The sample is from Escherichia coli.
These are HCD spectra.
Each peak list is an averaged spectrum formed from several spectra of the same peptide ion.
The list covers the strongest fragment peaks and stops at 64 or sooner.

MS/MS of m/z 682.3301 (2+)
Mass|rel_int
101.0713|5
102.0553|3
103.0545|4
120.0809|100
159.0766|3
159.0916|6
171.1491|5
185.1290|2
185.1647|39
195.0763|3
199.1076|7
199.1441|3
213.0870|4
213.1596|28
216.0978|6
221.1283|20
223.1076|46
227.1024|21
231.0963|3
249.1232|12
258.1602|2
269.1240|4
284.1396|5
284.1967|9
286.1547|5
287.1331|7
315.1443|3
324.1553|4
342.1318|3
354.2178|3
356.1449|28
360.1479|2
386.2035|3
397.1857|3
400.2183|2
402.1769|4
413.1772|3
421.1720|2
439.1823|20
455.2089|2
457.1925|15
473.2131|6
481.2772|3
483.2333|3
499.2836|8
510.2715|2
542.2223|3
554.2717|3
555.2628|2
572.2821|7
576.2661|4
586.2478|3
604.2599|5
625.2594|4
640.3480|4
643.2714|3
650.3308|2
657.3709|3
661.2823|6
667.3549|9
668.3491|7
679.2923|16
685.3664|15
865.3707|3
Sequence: VIASQWPEETFG
How sure: confident, 99%
Competing matches: none
Modifications: none
Intensity explained: 83%
Cleavages seen: 6 of 11
Peak identities: 101.0713 (imm(Q)), 102.0553 (imm(E)), 120.0809 (imm(F)), 159.0766 (int. AS), 159.0916 (imm(W)), 185.1290 (int. IA), 185.1647 (a2), 199.1076 (int. PE-CO), 213.0870 (int. ET-H2O), 213.1596 (b2), 216.0978 (int. SQ), 221.1283 (int. TF-CO), 223.1076 (y2), 227.1024 (int. PE), 231.0963 (int. ET), 249.1232 (int. TF), 269.1240 (int. ASQ-H2O), 284.1396 (int. WP), 284.1967 (b3), 287.1331 (int. ASQ), 315.1443 (int. QW), 324.1553 (y3), 356.1449 (int. PEE), 400.2183 (int. IASQ), 402.1769 (int. SQW), 413.1772 (int. WPE), 457.1925 (int. PEET), 473.2131 (int. ASQW), 481.2772 (b5-H2O), 499.2836 (b5), 542.2223 (int. WPEE), 604.2599 (int. PEETF), 657.3709 (a6), 661.2823 (y6-H2O), 667.3549 (b6-H2O), 668.3491 (b6-H2O iso1), 679.2923 (y6), 685.3664 (b6), 865.3707 (y7)